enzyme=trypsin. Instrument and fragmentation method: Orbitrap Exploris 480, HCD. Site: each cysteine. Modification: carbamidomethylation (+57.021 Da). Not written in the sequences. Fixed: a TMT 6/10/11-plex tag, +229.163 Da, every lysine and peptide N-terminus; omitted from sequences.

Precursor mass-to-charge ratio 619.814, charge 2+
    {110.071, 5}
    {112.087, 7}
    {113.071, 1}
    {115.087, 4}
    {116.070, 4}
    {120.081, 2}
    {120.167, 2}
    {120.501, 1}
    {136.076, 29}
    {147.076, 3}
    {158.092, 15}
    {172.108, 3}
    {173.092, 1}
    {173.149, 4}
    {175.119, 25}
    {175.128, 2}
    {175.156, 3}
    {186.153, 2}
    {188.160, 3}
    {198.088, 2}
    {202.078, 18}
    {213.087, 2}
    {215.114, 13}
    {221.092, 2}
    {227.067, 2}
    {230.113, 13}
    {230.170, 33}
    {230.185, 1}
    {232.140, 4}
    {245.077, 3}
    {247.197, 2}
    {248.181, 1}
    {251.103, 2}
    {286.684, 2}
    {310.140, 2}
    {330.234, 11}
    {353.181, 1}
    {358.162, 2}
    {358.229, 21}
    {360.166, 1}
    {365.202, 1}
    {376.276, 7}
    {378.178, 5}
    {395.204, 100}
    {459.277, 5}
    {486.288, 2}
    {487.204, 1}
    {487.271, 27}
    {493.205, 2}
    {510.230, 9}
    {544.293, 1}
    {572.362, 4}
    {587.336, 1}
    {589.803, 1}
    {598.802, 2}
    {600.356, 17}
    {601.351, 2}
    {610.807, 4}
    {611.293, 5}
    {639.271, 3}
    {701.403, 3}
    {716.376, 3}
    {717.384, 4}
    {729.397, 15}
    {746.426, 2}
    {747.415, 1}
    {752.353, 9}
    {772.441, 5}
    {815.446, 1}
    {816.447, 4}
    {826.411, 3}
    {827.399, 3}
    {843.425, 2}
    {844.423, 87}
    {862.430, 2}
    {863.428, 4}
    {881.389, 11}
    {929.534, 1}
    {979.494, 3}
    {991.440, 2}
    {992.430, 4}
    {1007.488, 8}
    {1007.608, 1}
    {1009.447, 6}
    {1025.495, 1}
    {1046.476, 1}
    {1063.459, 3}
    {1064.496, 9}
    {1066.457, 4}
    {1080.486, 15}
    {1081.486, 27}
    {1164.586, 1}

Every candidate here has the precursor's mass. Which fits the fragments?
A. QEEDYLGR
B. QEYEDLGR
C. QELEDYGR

C fits best.

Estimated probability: 0.99
Labelled peaks: {"y1": 175.119, "y2": 232.140, "y3": 395.204, "y4": 510.230, "y5": 639.271, "y6": 752.353, "b1": 358.229, "b2": 487.271, "b3": 600.356, "b4": 729.397, "b5": 844.423, "b6": 1007.488, "y1-NH3": 158.092, "y2-NH3": 215.114, "y3-NH3": 378.178, "y4-NH3": 493.205, "b5-H2O": 826.411, "b5-NH3": 827.399, "a1": 330.234, "a2": 459.277, "a3": 572.362, "a4": 701.403, "a6": 979.494, "precursor-H2O++": 610.807, "int. YG": 221.092, "int. ED-H2O": 227.067, "int. ED": 245.077, "int. LED": 358.162, "int. ELED": 487.204, "immonium R-NH3": 112.087, "immonium Y": 136.076, "cleaved tag": 230.170}